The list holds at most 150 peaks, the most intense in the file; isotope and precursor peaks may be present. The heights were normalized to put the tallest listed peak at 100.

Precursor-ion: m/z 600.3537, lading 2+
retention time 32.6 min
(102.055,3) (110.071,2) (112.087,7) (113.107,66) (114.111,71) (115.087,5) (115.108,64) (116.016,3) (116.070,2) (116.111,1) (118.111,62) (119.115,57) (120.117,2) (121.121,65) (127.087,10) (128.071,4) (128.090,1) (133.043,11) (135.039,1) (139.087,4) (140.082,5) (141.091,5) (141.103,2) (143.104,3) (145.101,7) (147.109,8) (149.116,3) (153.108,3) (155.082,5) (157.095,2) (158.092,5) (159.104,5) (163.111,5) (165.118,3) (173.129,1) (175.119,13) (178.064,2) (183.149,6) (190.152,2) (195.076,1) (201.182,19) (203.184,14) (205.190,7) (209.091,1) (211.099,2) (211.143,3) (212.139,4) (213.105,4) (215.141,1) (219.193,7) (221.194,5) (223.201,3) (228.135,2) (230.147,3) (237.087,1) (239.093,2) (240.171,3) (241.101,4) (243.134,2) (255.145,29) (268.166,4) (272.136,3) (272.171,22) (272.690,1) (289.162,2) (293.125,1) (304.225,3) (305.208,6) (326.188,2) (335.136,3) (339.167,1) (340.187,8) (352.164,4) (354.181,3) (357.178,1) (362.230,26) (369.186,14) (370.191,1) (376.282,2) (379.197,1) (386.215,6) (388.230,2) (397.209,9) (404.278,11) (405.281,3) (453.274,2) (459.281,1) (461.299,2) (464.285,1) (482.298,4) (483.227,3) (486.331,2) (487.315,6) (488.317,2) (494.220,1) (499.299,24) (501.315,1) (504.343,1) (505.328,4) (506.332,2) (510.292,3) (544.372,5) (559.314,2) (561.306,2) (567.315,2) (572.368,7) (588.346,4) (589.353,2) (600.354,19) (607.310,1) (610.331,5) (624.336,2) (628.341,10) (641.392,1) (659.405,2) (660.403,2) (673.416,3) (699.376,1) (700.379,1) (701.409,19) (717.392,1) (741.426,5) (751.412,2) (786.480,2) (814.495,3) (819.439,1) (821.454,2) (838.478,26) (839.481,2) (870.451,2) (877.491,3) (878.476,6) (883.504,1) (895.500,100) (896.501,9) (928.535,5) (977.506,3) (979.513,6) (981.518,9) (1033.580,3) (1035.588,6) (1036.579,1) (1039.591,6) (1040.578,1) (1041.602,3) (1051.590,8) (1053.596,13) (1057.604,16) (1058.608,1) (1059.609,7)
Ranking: {"(+304.21)-GPIEINPR": "almost certain"}
Modified residues: an iTRAQ 8-plex tag on the N-terminus | Molecular formula: C46[13C]7H90N15[15N]O15 | Mass error: -4.0 ppm
Explained peaks:
  102.055 Imm-E
  112.087 Imm-R-NH3
  113.107 tag reporter
  114.111 tag reporter
  115.108 tag reporter
  116.111 tag reporter
  118.111 tag reporter
  119.115 tag reporter
  120.117 tag reporter
  121.121 tag reporter
  158.092 y1-NH3
  175.119 y1
  255.145 y2-NH3
  272.171 y2
  339.167 internal-EIN-H2O
  340.187 internal-PIE
  357.178 internal-EIN
  362.230 b1
  369.186 y3-NH3
  370.191 y3-NH3 iso1
  386.215 y3
  453.274 internal-PIEI
  459.281 b2
  499.299 y4
  544.372 a3
  567.315 internal-PIEIN
  572.368 b3
  600.354 parent^2+
  610.331 y5-H2O
  628.341 y5
  673.416 a4
  701.409 b4
  741.426 y6
  814.495 b5
  821.454 y7-NH3
  838.478 y7
  839.481 y7 iso1
  928.535 b6

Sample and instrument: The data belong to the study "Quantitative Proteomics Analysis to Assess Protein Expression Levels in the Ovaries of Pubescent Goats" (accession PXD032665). Species of origin: Capra hircus. Recorded for this sample: strain: Anhui white goat; material: ovary; itraq mix: prepubertal and pubertal ovaries. Proteins were proteolysed with trypsin. For these measurements the instrument was Q Exactive HF.